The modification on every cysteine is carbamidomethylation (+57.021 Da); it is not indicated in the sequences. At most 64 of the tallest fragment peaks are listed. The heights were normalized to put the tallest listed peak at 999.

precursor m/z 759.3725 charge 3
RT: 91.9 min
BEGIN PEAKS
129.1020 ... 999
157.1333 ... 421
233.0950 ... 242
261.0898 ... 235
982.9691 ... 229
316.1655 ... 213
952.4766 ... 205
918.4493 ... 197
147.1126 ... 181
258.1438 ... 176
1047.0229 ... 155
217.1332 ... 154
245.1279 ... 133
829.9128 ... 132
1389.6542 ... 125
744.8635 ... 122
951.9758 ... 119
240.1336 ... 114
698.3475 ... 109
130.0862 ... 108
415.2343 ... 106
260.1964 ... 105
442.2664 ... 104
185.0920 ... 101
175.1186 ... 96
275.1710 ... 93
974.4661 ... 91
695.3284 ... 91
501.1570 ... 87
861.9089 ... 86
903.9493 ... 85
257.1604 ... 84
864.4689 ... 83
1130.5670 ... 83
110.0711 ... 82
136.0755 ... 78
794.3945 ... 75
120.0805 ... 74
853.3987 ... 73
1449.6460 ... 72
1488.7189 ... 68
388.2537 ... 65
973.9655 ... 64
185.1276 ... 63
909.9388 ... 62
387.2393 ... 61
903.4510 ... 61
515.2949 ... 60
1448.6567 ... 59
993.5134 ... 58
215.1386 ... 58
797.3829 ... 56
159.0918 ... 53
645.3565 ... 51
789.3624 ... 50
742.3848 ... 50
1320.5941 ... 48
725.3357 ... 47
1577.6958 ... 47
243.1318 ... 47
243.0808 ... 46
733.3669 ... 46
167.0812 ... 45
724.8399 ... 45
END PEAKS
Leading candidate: EMIPFAVVGSDHEYQVNGKR
Confidence: very high
Other candidates: -
Modifications: none
Elemental formula: C100H154N28O31S
Calculated monoisotopic mass: 2275.1056 Da
Mass error: -4.3 ppm
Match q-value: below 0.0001
Protein: Septin-9 (Septin9, Q80UG5)
Organism: Mus musculus
Measured neutral mass: 2275.096 Da
Stretches of unproven order: E1-M2, G9-D11, Y14-K19
Annotated peaks: 233.0950 a2; 261.0898 b2; 316.1655 internal-PFA; 952.4766 y17^2+ isotope; 829.9128 y15^2+; 1389.6542 y12; 744.8635 y13^2+; 951.9758 y17^2+; 415.2343 internal-PFAV; 175.1186 y1; 695.3284 y12^2+; 903.9493 y16^2+ isotope; 864.4689 y7; 1130.5670 y9; 110.0711 immonium H; 136.0755 immonium Y; 794.3945 y14^2+; 120.0805 immonium F; 1488.7189 y13; 903.4510 y16^2+; 993.5134 y8; 243.0808 b2-H2O

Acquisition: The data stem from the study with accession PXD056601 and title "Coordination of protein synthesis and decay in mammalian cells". The sample derives from Mus musculus. The peptides result from digestion with trypsin. Which instrument and fragmentation? Orbitrap Exploris 480 and HCD.